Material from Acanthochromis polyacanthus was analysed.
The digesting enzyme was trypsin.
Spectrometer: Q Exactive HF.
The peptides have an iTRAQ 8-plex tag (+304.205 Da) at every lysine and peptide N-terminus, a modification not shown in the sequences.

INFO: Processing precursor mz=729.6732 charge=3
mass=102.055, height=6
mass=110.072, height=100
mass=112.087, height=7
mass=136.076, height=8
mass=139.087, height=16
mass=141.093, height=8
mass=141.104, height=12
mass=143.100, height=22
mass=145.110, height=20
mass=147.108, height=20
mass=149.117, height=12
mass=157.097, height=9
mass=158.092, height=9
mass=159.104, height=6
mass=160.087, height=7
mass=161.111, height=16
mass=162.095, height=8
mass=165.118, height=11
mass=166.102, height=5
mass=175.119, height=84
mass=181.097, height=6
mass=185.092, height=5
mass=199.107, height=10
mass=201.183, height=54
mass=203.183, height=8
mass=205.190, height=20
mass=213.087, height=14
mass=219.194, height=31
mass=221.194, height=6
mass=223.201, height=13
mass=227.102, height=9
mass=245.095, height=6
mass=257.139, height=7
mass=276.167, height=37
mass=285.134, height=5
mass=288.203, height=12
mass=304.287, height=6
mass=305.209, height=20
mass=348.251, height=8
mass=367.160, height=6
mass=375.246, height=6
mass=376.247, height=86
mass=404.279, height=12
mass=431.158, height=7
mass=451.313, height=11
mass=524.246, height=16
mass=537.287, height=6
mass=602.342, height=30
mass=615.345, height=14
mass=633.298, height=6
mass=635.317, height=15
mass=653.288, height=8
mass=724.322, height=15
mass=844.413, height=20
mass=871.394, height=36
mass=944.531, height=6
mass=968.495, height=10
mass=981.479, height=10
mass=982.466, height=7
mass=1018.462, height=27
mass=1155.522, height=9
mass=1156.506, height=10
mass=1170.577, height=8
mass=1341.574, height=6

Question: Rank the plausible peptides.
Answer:
1. APEPM(ox)GEHFFAESFDR, 99%

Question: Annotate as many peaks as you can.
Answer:
  102.055 imm. E
  110.072 imm. H
  112.087 imm. R-NH3
  158.092 y1-NH3
  175.119 y1
  199.107 int PE-CO
  227.102 int PE
  245.095 int PM(ox)
  257.139 int HF-CO
  285.134 int HF
  305.209 tag ion
  348.251 a1
  376.247 b1
  431.158 int EPM(ox)G
  524.246 y4
  602.342 b3
  653.288 y5
  724.322 y6
  871.394 y7
  968.495 b7-CH4SO
  1018.462 y8
  1155.522 y9
  1341.574 y11